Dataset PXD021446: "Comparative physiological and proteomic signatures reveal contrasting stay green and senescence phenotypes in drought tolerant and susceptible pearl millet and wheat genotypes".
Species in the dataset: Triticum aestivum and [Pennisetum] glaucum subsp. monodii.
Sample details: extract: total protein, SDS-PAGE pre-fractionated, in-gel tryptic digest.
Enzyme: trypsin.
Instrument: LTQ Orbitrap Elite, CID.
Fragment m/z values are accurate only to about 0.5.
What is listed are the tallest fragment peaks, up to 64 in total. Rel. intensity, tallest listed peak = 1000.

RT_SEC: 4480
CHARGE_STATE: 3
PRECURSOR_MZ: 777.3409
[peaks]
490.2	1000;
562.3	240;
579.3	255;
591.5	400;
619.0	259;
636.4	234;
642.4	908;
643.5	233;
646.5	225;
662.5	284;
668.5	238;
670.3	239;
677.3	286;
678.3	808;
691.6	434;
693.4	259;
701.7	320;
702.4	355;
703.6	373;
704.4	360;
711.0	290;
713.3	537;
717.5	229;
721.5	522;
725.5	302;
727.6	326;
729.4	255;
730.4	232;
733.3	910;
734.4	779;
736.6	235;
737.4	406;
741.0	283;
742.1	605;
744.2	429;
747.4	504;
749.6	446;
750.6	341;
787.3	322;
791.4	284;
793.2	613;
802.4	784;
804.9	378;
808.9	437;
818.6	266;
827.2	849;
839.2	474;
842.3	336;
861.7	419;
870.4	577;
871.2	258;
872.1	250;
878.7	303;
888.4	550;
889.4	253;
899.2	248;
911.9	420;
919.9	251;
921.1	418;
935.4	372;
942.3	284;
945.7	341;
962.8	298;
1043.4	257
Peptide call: NM[+15.9949]DNAGGVIGDM[+15.9949]STGEASTPFAR
Confidence in the match: high, 90%
Modifications: oxidation on M2 and oxidation on M12; Chemical formula: C93H148N28O38S2; Monoisotopic mass: 2328.9951 Da; Precursor mass error: +2.5 ppm; Explained intensity: 18%; Bonds covered: 8 of 22; From protein: Subtilisin-like protease (CFC21_089563, A0A9R1IM16); Observed mass: 2329.001 Da; Stretches of unproven order: N1-I9, D11-M12, S13-T14, G15-E16, P20-R23
Ion assignments: 490.2 = y4, 562.3 = y11²⁺, 678.3 = y6, 693.4 = y13²⁺, 791.4 = b16²⁺, 870.4 = b18²⁺, 888.4 = b9, 889.4 = b9 M+1, 935.4 = y9, 1043.4 = b21²⁺ or b11-NH3